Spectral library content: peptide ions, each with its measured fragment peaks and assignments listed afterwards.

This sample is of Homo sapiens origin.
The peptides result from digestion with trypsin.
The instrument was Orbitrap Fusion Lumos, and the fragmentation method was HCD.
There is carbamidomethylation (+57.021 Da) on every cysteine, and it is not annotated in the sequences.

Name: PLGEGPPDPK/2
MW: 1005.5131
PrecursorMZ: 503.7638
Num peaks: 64
110.07 100
116.07 9
117.10 26
120.08 33
127.09 10
129.10 74 y(1)-H2O
130.09 27 y(1)-NH3
133.04 16
136.08 21
145.10 42
147.11 56 y(1)
155.08 20
157.13 19
158.09 10
159.09 10
169.13 9
173.09 28
173.13 12
175.12 42
183.15 61 a(2)
185.13 11
197.13 8
199.11 14
201.12 10
211.11 13
211.14 19 b(2)
226.16 16 y(2)-H2O
228.13 16
242.15 7
244.17 95 y(2)
251.15 9
260.20 10
268.17 9 b(3)
284.17 13
307.14 35
310.14 26 internal-PPD
317.20 10
367.16 21 internal-GPPD
373.21 10
397.21 10 b(4)
406.21 11
430.28 22
477.25 18
553.20 11
553.32 10
567.34 20
584.34 25
591.33 14
610.32 15 y(6)
666.31 8
677.37 9
702.37 10
719.39 9
720.39 10
761.34 8
763.36 12 b(8)
778.41 22
796.38 26 y(8)
804.38 10
832.36 12
833.49 9
909.47 13 y(9)
917.47 16
945.46 14
Confidence in the match: confident

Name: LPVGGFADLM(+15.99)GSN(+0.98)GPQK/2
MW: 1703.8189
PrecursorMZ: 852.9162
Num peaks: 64
110.07 23
115.09 10
120.08 17 imm(F)
127.09 6 internal-GP-CO
129.10 20 y(1)-H2O
130.09 8 y(1)-NH3
136.08 13
147.11 17 y(1)
155.08 8 internal-GP
169.13 52 internal-PV-CO
175.12 11
183.15 50 a(2)
186.09 6
197.13 24 internal-PV
201.12 8
211.14 66 b(2)
216.10 8
226.12 18 internal-PQ
228.13 8
252.11 6
254.15 18 internal-PVG
258.14 7 y(2)-NH3
262.12 8 internal-GGF
310.21 9 b(3)
311.17 14 internal-PVGG
333.15 6 internal-GGFA
367.23 10 b(4)
372.22 22 y(3)
407.23 10
429.25 100 y(4)
443.24 8
458.24 10 internal-PVGGF
529.28 9 internal-PVGGFA
543.33 12
544.27 30 y(5)
561.26 6
631.30 11 y(6)
644.30 14
670.31 7 y(7)-H2O
688.33 31 y(7)
729.38 6
757.39 17 b(8)
764.38 11 y(16)-CH4SO²⁺
771.36 17 y(8)-CH4SO
796.37 11 y(16)²⁺
821.42 6
835.35 13 y(8)
836.37 7
884.45 14 y(9)-CH4SO
948.44 13 y(9)
960.55 14
999.48 12 y(10)-CH4SO
1063.47 11 y(10)
1070.51 15 y(11)-CH4SO
1134.51 15 y(11)
1274.61 8 y(13)-CH4SO
1281.57 5 y(12)
1313.61 6
1331.62 28 y(14)-CH4SO
1338.61 7 y(13)
1395.63 21 y(14)
1430.69 12 y(15)-CH4SO
1431.68 8
1494.69 9 y(15)
Confidence in the match: confident

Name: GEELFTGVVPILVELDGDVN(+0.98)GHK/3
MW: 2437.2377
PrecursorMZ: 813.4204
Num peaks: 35
110.07 30 imm(H)
120.08 78 imm(F)
129.10 28 y(1)-H2O
139.22 17
141.09 20
147.11 25 y(1)
159.08 62 a(2)
175.12 35
183.11 16
183.15 51 internal-PI-CO
187.07 100 b(2)
211.14 56 internal-PI
215.14 28 internal-EL-CO
228.38 23
235.47 15
243.13 29 internal-EL
258.15 37 internal-TGV
316.11 77 b(3)
341.19 24 y(3)
406.21 17
456.22 27 y(4)
608.47 16
727.34 34 y(7)
746.18 19
842.36 23 y(8)
914.48 18 b(9)-H2O
955.44 33 y(9)
1042.51 23
1049.49 18
1056.49 24
1084.49 22 y(10)
1183.57 31 y(11)
1383.53 21
1506.78 56 y(14)
1607.68 18
Confidence in the match: confident